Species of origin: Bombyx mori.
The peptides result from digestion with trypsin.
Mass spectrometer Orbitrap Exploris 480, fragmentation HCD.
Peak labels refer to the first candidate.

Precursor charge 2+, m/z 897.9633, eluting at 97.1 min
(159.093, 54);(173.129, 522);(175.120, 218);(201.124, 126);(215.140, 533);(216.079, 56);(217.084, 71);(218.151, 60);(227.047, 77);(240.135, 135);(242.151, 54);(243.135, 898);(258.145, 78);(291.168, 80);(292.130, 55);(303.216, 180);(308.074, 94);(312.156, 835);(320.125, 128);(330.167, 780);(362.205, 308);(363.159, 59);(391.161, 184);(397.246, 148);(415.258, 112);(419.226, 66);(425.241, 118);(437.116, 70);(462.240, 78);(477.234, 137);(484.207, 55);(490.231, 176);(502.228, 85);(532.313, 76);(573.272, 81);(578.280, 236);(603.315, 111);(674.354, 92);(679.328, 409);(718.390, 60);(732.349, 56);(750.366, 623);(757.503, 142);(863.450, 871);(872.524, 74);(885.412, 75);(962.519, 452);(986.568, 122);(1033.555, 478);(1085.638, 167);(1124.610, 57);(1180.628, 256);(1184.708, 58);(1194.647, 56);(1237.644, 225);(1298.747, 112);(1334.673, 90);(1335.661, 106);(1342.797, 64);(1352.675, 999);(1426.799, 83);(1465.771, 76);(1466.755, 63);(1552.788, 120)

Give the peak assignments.
y2-NH3 201.124; a2 215.140; internal-ES 217.084; y2 218.151; b2 243.135; b3-H2O 312.156; internal-N(deam)GF 320.125; b3 330.167; y4 362.205; internal-N(deam)GFA 391.161; b4-H2O 425.241; y5 477.234; y6 578.280; y7 679.328; y8-H2O 732.349; y8 750.366; y9 863.450; y10 962.519; y11 1033.555; y12 1180.628; y13 1237.644; y14-H2O 1334.673; y14 1352.675; y15 1465.771; y16 1552.788

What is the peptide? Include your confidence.
LESIN(deam)GFAVLATTDGSAK 0.99

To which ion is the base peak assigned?
Peak at m/z 1352.675, assigned y14: the last 14 residues (NGFAVLATTDGSAK), charge 1+.

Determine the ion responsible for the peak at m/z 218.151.
The signal at m/z 218.151 is annotated y2: the last 2 residues (AK), charge 1+.

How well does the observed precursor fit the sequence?
Calc. m/z 897.9596, error +4.1 ppm.